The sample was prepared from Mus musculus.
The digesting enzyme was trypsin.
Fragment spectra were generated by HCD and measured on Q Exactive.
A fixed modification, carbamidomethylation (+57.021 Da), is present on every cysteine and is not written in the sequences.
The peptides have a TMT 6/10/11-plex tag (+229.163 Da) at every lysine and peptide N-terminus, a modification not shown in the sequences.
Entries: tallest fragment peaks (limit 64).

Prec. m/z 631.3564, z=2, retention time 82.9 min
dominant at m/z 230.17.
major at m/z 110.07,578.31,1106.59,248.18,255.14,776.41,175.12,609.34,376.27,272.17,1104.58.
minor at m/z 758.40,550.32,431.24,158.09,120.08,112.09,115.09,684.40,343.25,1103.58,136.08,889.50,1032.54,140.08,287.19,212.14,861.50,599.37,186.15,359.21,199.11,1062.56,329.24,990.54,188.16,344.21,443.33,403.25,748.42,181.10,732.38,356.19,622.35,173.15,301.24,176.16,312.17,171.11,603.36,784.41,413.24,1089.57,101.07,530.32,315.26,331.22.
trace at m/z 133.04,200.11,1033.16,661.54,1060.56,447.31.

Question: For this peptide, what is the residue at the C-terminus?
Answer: Arginine (R).

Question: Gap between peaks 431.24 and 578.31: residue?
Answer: The residue mass of phenylalanine (F) is 147.07, which matches the gap of 147.07.

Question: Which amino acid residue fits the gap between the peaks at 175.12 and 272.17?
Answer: A difference of 97.05 is observed; it matches proline (P), residue mass 97.05.

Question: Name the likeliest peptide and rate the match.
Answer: GGSFPTITPR
Confidence: high, 99%
Could also be: none close

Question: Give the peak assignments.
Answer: 175.12 = y1+, 272.17 = y2+, 684.40 = y6+, 287.19 = b1+, 344.21 = b2+, 431.24 = b3+, 578.31 = b4+, 776.41 = b6+, 889.50 = b7+, 990.54 = b8+, 158.09 = y1-NH3+, 255.14 = y2-NH3+, 356.19 = y3-NH3+, 413.24 = b3-H2O+, 758.40 = b6-H2O+, 403.25 = a3+, 550.32 = a4+, 748.42 = a6+, 861.50 = a7+, 622.35 = p-H2O++, 112.09 = immonium R-NH3, 120.08 = immonium F, 230.17 = intact tag

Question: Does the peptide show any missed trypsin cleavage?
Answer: It has none.

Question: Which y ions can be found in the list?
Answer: y1, y2 and y6.

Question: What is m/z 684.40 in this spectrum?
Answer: For m/z 684.40, the assignment is y6+: the last 6 residues (PTITPR), charge 1+.